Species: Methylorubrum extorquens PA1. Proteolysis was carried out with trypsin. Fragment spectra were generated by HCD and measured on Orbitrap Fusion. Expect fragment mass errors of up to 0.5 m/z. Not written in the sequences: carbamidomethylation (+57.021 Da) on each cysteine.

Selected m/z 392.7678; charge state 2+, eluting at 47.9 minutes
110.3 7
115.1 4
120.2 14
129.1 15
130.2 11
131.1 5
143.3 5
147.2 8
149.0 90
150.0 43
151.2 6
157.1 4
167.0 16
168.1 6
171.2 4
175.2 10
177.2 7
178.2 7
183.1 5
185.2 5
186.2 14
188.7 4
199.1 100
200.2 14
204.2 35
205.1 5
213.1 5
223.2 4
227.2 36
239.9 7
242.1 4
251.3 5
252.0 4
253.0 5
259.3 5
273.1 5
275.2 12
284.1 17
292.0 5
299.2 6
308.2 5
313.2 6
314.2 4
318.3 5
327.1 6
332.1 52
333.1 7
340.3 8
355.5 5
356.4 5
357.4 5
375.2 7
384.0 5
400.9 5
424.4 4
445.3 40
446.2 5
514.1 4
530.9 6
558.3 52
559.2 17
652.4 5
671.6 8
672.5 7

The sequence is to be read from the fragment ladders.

The precursor at m/z 392.7678 with charge 2+ has a neutral mass of 783.521 Da.

y series, C-terminal end first, starting from the mass of water plus a proton (19.018):
y1 147.2: +128.2 = K/Q
y2 204.2: +57.0 = G
y3 275.2: +71.0 = A
y4 332.1: +56.9 = G
y5 445.3: +113.2 = L/I
y6 558.3: +113.0 = L/I
y7 671.6: +113.3 = L/I
Subtract the last y ion from the whole peptide (MH+): 112.9 = L/I

Series: b; read from: N-terminus; start: a proton (1.007):
b2 227.2: +226.2 = a gap that fits E + P, or L/I + L/I (order open)
b3 340.3: +113.1 = L/I

The matched peptide reads LIILGAGK and has a calculated mass of 783.522 Da. The mass differences alone cannot distinguish L from I or K from Q.

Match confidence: 0.99
Labelled peaks: y1-H2O 129.1, y1 147.2, y2-H2O 186.2, a2 199.1, y2 204.2, b2 227.2, y3 275.2, y4 332.1, b3 340.3, y5 445.3, y5 iso1 446.2, y6 558.3, y6 iso1 559.2, y7 671.6